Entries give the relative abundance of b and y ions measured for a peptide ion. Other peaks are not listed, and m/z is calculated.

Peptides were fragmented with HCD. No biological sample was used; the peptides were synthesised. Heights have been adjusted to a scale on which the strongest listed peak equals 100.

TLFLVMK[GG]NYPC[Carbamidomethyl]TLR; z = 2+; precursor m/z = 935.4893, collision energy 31
x: 175.119, abundance: 20, id: y1
x: 215.139, abundance: 56, id: b2
x: 362.207, abundance: 97, id: b3
x: 389.251, abundance: 8, id: y3
x: 475.292, abundance: 38, id: b4
x: 574.360, abundance: 14, id: b5
x: 583.293, abundance: 9, id: y8^2+
x: 646.334, abundance: 100, id: y5
x: 648.813, abundance: 10, id: y9^2+
x: 809.397, abundance: 39, id: y6
x: 828.423, abundance: 11, id: y12^2+
x: 923.440, abundance: 73, id: y7
x: 947.538, abundance: 7, id: b7
x: 1165.578, abundance: 55, id: y8
x: 1224.645, abundance: 8, id: b9
x: 1296.619, abundance: 89, id: y9
x: 1395.687, abundance: 40, id: y10
x: 1508.771, abundance: 9, id: y11

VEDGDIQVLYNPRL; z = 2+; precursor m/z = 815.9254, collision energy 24
x: 229.118, abundance: 28, id: b2
x: 288.203, abundance: 2, id: y2
x: 344.145, abundance: 10, id: b3
x: 385.256, abundance: 66, id: y3
x: 401.167, abundance: 10, id: b4
x: 499.299, abundance: 71, id: y4
x: 516.194, abundance: 30, id: b5
x: 558.332, abundance: 1, id: y9^2+
x: 629.278, abundance: 23, id: b6
x: 644.356, abundance: 1, id: y11^2+
x: 662.362, abundance: 69, id: y5
x: 701.870, abundance: 3, id: y12^2+
x: 750.378, abundance: 3, id: b13^2+
x: 757.336, abundance: 25, id: b7
x: 766.391, abundance: 4, id: y13^2+
x: 775.446, abundance: 100, id: y6
x: 856.405, abundance: 28, id: b8
x: 874.515, abundance: 55, id: y7
x: 969.489, abundance: 14, id: b9
x: 1002.573, abundance: 76, id: y8
x: 1115.657, abundance: 19, id: y9
x: 1132.552, abundance: 10, id: b10
x: 1230.684, abundance: 5, id: y10
x: 1246.595, abundance: 7, id: b11
x: 1287.706, abundance: 9, id: y11
x: 1402.733, abundance: 21, id: y12
x: 1531.775, abundance: 1, id: y13

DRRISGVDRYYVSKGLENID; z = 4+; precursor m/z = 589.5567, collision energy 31
x: 134.045, abundance: 6, id: y1
x: 247.129, abundance: 17, id: y2
x: 352.528, abundance: 3, id: b9^3+
x: 392.725, abundance: 3, id: b7^2+
x: 450.238, abundance: 9, id: b8^2+
x: 461.237, abundance: 2, id: b11^3+
x: 494.260, abundance: 9, id: b12^3+
x: 523.271, abundance: 17, id: b13^3+
x: 565.969, abundance: 12, id: b14^3+
x: 622.671, abundance: 29, id: b16^3+
x: 665.685, abundance: 100, id: b17^3+
x: 691.352, abundance: 8, id: b11^2+
x: 703.699, abundance: 68, id: b18^3+
x: 741.394, abundance: 3, id: b19^3+
x: 876.961, abundance: 3, id: b15^2+
x: 998.024, abundance: 3, id: b17^2+

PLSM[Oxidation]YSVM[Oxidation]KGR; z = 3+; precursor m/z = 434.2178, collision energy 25
x: 175.119, abundance: 2, id: y1
x: 211.144, abundance: 20, id: b2
x: 232.140, abundance: 7, id: y2
x: 254.139, abundance: 6, id: y4^2+
x: 298.176, abundance: 3, id: b3
x: 303.673, abundance: 4, id: y5^2+
x: 347.189, abundance: 3, id: y6^2+
x: 360.235, abundance: 12, id: y3
x: 428.721, abundance: 7, id: y7^2+
x: 445.212, abundance: 6, id: b4
x: 502.239, abundance: 8, id: y8^2+
x: 507.271, abundance: 20, id: y4
x: 545.755, abundance: 100, id: y9^2+
x: 602.297, abundance: 51, id: y10^2+
x: 606.339, abundance: 8, id: y5
x: 608.275, abundance: 4, id: b5
x: 693.371, abundance: 7, id: y6
x: 695.307, abundance: 6, id: b6
x: 794.375, abundance: 2, id: b7
x: 856.435, abundance: 8, id: y7

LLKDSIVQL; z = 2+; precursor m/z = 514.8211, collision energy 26
x: 132.102, abundance: 23, id: y1
x: 227.175, abundance: 18, id: b2
x: 260.160, abundance: 49, id: y2
x: 335.710, abundance: 2, id: b6^2+
x: 355.270, abundance: 2, id: b3
x: 359.229, abundance: 10, id: y3
x: 385.245, abundance: 14, id: b7^2+
x: 449.274, abundance: 22, id: b8^2+
x: 470.297, abundance: 5, id: b4
x: 557.329, abundance: 9, id: b5
x: 670.413, abundance: 73, id: b6
x: 769.482, abundance: 100, id: b7
x: 802.467, abundance: 43, id: y7
x: 897.540, abundance: 26, id: b8
x: 915.551, abundance: 11, id: y8

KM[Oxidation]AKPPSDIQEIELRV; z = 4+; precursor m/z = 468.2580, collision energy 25
x: 118.086, abundance: 6, id: y1
x: 274.187, abundance: 5, id: y2
x: 347.175, abundance: 1, id: b3
x: 371.530, abundance: 4, id: b10^3+
x: 387.271, abundance: 28, id: y3
x: 414.545, abundance: 6, id: b11^3+
x: 436.221, abundance: 11, id: b8^2+
x: 475.270, abundance: 2, id: b4
x: 492.763, abundance: 30, id: b9^2+
x: 516.314, abundance: 91, id: y4
x: 556.792, abundance: 33, id: b10^2+
x: 584.982, abundance: 2, id: b15^3+
x: 621.313, abundance: 100, id: b11^2+
x: 629.398, abundance: 18, id: y5
x: 677.855, abundance: 6, id: b12^2+
x: 758.441, abundance: 9, id: y6

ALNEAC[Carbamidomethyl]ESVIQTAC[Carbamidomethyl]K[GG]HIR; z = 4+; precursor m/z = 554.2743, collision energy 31
x: 175.119, abundance: 21, id: y1
x: 185.128, abundance: 31, id: b2
x: 288.203, abundance: 12, id: y2
x: 299.171, abundance: 6, id: b3
x: 414.219, abundance: 18, id: y5^2+
x: 425.262, abundance: 15, id: y3
x: 428.214, abundance: 12, id: b4
x: 449.737, abundance: 13, id: y6^2+
x: 499.251, abundance: 17, id: b5
x: 500.261, abundance: 69, id: y7^2+
x: 564.291, abundance: 54, id: y8^2+
x: 572.615, abundance: 6, id: y13^3+
x: 596.294, abundance: 5, id: y14^3+
x: 620.833, abundance: 100, id: y9^2+
x: 659.282, abundance: 9, id: b6
x: 667.400, abundance: 10, id: y4
x: 670.367, abundance: 26, id: y10^2+
x: 713.883, abundance: 42, id: y11^2+
x: 778.404, abundance: 28, id: y12^2+
x: 788.324, abundance: 6, id: b7
x: 827.430, abundance: 24, id: y5
x: 858.419, abundance: 19, id: y13^2+
x: 875.356, abundance: 7, id: b8
x: 893.938, abundance: 16, id: y14^2+
x: 898.468, abundance: 26, id: y6
x: 963.943, abundance: 4, id: b16^2+
x: 999.515, abundance: 39, id: y7
x: 1127.574, abundance: 14, id: y8
x: 1240.658, abundance: 5, id: y9

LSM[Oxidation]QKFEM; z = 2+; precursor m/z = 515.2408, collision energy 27
x: 150.058, abundance: 93, id: y1
x: 201.123, abundance: 45, id: b2
x: 279.101, abundance: 10, id: y2
x: 348.159, abundance: 5, id: b3
x: 376.194, abundance: 6, id: b6^2+
x: 415.183, abundance: 42, id: y6^2+
x: 426.169, abundance: 6, id: y3
x: 440.715, abundance: 37, id: b7^2+
x: 458.699, abundance: 37, id: y7^2+
x: 476.217, abundance: 14, id: b4
x: 554.264, abundance: 22, id: y4
x: 604.312, abundance: 10, id: b5
x: 682.323, abundance: 38, id: y5
x: 751.381, abundance: 32, id: b6
x: 829.358, abundance: 67, id: y6
x: 880.423, abundance: 53, id: b7
x: 916.390, abundance: 100, id: y7

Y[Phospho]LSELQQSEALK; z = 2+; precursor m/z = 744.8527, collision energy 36
x: 147.113, abundance: 40, id: y1
x: 260.197, abundance: 24, id: y2
x: 331.234, abundance: 43, id: y3
x: 357.121, abundance: 83, id: b2
x: 444.153, abundance: 40, id: b3
x: 458.759, abundance: 3, id: y8^2+
x: 460.277, abundance: 24, id: y4
x: 547.309, abundance: 74, id: y5
x: 573.196, abundance: 13, id: b4
x: 675.367, abundance: 67, id: y6
x: 803.426, abundance: 65, id: y7
x: 916.510, abundance: 88, id: y8
x: 1045.552, abundance: 41, id: y9
x: 1132.584, abundance: 100, id: y10